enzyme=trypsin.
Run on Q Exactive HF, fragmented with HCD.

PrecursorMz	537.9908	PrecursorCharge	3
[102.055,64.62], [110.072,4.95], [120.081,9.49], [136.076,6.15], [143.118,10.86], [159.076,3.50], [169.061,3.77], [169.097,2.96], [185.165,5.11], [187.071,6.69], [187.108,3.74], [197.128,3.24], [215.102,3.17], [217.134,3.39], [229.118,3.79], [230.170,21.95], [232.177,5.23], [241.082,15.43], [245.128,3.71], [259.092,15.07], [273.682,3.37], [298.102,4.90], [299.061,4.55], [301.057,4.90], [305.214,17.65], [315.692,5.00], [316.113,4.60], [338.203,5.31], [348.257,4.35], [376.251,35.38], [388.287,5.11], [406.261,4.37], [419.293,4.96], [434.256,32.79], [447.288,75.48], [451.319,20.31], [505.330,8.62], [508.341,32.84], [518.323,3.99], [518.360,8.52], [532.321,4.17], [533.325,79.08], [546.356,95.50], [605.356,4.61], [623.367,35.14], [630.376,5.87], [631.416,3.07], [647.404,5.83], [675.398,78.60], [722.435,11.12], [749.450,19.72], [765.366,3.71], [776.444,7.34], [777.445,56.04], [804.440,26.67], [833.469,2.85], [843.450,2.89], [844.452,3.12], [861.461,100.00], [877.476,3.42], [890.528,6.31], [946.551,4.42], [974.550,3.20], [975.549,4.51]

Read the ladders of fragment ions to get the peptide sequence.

The precursor's neutral mass is 1610.951 Da, given m/z 537.9908 and charge 3+.

y ladder, read from the C-terminal end, beginning with water plus a proton (19.018):
y1 451.319: +432.301 = K(+304.21)
y2 508.341: +57.022 = G
y3 623.367: +115.026 = D
y4 722.435: +99.068 = V
Difference between MH+ and the last y ion: 889.52 = an unresolved gap

We read the b series from the N-terminus, starting from a proton (1.007):
b1 434.256: +433.249 = E with the terminal +304.21
b2 533.325: +99.069 = V
b3 630.376: +97.051 = P
b4 777.445: +147.069 = F
b5 890.528: +113.083 = L/I

Spectrum assigned to (tmtpro)-EVPFIVDGK(tmtpro) (calc. 1610.953 Da). The ladders do not distinguish L from I.

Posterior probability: 99%
Peak annotations:
102.055,imm E
120.081,imm F
305.214,intact tag
406.261,a1
434.256,b1
451.319,y1
505.330,a2
508.341,y2
533.325,b2
605.356,y3-H2O
623.367,y3
630.376,b3
722.435,y4
749.450,a4
777.445,b4
890.528,b5